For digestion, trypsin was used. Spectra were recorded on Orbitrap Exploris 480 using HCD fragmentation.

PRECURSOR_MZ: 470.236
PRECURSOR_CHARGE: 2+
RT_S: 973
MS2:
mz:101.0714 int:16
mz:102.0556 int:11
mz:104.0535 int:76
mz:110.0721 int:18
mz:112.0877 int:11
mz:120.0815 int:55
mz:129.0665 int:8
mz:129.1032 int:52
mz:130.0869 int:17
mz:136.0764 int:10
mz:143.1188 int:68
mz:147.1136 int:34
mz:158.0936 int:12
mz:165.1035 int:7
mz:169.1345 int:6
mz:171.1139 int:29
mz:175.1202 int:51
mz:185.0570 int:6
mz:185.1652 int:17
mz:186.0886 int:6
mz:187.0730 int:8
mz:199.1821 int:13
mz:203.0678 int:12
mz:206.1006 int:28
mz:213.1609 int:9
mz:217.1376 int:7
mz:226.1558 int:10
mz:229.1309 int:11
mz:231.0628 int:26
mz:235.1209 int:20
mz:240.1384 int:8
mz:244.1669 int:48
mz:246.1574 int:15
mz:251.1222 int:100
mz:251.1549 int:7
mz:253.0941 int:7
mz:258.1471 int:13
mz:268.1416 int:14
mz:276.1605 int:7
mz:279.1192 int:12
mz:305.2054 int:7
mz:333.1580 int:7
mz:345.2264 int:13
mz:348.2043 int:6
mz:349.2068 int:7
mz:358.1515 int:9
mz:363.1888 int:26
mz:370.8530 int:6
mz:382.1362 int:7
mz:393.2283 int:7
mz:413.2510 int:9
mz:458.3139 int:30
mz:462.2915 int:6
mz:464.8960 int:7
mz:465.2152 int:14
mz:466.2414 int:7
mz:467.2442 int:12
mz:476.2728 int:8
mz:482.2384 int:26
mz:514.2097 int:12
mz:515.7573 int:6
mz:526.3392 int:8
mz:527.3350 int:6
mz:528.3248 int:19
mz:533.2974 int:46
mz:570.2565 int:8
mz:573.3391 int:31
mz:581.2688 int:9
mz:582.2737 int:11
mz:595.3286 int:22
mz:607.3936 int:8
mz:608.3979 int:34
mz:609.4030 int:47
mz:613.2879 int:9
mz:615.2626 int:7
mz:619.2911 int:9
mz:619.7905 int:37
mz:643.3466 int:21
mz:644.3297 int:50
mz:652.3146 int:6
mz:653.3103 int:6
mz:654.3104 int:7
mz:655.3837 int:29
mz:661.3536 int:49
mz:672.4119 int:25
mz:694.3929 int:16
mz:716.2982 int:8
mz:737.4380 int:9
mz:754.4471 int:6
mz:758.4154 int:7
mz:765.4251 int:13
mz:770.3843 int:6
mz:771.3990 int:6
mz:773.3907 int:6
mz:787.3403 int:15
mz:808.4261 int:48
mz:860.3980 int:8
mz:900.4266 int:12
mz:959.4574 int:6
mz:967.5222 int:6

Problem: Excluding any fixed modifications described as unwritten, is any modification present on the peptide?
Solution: No, nothing to report.

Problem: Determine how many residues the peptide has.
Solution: 8 residues long.

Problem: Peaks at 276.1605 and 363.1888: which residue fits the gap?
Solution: With a residue mass of 87.0320, serine (S) matches the gap of 87.0283.

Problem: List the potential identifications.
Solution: MFQGLSEK, probability 99%

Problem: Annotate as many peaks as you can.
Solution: y1 = 147.11, y2 = 276.16, y3 = 363.19, y4 = 476.27, y5 = 533.30, y6 = 661.35, y7 = 808.43, b2 = 279.12, y1-H2O = 129.10, y1-NH3 = 130.09, y2-H2O = 258.15, y6-H2O = 643.35, y6-NH3 = 644.33, a2 = 251.12, int FQG = 333.16, imm Q = 101.07, imm E = 102.06, imm M = 104.05, imm F = 120.08
Probably co-isolated: KGQVLEVADGYAR [z=3] - y1 = 175.12, y2 = 246.16, b4 = 413.25, y4 = 466.24, b5 = 526.34, y5 = 581.27, b6 = 655.38, b7 = 754.45